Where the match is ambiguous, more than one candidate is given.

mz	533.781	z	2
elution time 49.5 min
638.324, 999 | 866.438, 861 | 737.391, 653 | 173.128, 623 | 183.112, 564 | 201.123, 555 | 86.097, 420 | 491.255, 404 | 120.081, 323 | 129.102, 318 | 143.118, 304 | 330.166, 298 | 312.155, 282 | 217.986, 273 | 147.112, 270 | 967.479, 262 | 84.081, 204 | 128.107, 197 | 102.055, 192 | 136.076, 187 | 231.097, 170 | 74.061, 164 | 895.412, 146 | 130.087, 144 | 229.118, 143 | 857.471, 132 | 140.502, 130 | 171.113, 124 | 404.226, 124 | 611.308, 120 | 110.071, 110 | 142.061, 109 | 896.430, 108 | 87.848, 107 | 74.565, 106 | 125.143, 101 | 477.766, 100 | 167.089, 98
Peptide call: VTEVFSQTR
Confidence in the match: 0.99
Mods: none; Calculated monoisotopic mass: 1065.5455 Da; Matched intensity: 63%; Cleavages seen: 6 of 8; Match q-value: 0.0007; Source protein: Piwi-like protein 1 (Piwil1, Q9JMB7); Protein's organism: Mus musculus; Observed mass: 1065.547 Da; Residues whose order the peaks leave open: Q7-R9
Fragment annotation:
* 404.226 = y3
* 491.255 = y4
* 638.324 = y5
* 737.391 = y6
* 866.438 = y7
* 967.479 = y8
* 201.123 = b2
* 330.166 = b3
* 183.112 = b2-H2O
* 312.155 = b3-H2O
* 173.128 = a2
* 229.118 = int(EV)
* 231.097 = int(TE)
* 74.061 = immonium T
* 102.055 = immonium E
* 120.081 = immonium F

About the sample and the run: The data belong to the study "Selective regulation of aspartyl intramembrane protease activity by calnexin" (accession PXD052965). This one is from Mus musculus. Sample conditions: material: testis; treatment: immunoprecipitation with anti-SPPL2c beads; extract: 0.5% DDM lysate, on-bead tryptic digest. Proteolytic enzyme: trypsin. The experiment used Q Exactive HF as its mass spectrometer.